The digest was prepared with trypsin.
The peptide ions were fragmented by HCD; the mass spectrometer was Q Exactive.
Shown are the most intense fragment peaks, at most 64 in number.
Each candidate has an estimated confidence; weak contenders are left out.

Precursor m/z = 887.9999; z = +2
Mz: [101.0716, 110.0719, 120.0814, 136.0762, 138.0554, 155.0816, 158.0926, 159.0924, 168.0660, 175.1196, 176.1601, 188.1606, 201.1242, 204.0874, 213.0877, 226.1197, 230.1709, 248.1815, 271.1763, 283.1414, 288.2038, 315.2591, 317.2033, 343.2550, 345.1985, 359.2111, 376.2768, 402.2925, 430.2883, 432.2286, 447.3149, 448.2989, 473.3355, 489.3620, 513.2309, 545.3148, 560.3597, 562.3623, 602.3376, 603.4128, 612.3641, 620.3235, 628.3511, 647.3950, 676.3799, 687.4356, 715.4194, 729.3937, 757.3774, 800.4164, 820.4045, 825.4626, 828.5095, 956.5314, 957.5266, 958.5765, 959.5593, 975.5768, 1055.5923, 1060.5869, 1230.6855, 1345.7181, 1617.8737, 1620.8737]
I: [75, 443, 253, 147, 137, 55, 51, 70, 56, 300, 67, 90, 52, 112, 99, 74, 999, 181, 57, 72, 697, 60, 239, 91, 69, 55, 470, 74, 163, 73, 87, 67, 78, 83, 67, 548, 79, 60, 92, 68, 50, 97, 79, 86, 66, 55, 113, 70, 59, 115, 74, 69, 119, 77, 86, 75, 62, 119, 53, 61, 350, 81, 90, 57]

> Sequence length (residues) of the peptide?
15 residues.

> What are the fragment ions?
mz,ion
120.08,Imm-F
155.08,int(PG)
158.09,y1-NH3
175.12,y1
230.17,cleaved tag
271.18,y2-NH3
288.20,y2
317.20,b1
402.29,a2
430.29,b2
513.23,int(PGGSVD)
545.31,b3
602.34,b4
715.42,b5
828.51,b6
975.58,b7
1055.59,b8-NH3
1060.59,y10
1230.69,y12
1345.72,y13

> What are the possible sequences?
[+229.1629]-SIN[+0.9840]GILFPGGSVDLR
Est. probability: 99%